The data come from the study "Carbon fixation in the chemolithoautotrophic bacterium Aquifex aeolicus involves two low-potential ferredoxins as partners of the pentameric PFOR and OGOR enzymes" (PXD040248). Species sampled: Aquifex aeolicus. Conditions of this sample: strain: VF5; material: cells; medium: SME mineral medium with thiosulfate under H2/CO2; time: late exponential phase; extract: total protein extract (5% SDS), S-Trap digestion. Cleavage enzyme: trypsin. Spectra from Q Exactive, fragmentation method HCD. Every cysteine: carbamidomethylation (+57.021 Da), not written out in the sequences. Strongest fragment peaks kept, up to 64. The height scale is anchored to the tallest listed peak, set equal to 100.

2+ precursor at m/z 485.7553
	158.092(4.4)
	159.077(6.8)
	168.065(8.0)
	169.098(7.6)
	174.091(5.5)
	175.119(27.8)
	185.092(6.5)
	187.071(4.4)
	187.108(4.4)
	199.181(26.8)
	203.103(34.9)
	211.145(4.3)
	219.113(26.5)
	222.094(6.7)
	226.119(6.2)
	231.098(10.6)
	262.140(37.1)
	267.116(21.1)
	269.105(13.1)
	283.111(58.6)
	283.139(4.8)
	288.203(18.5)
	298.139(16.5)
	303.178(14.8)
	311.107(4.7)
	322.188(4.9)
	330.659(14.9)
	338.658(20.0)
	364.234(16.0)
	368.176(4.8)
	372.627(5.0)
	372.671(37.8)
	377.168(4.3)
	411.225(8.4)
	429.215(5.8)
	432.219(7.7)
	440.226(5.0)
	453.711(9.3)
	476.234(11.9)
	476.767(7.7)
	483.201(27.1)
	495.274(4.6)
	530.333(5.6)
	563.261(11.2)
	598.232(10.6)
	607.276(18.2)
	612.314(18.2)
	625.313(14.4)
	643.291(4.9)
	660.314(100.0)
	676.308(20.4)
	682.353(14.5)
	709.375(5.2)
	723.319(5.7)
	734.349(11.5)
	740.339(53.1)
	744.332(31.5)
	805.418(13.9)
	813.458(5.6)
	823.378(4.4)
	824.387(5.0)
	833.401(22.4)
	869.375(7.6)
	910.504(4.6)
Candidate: LIHMVDDK - 99%
PTMs: none
Calculated mass: 969.4954 Da
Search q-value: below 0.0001
Protein's organism: Aquifex aeolicus
Observed mass: 969.496 Da
Order not fixed by the main ion series: none
Fragment matches: 199.181 a2, 262.140 y2, 364.234 b3, 368.176 internal HMV, 372.671 y6^2, 377.168 y3, 429.215 y7^2, 476.234 y4, 483.201 internal HMVD, 495.274 b4, 607.276 y5, 709.375 b6, 744.332 y6, 824.387 b7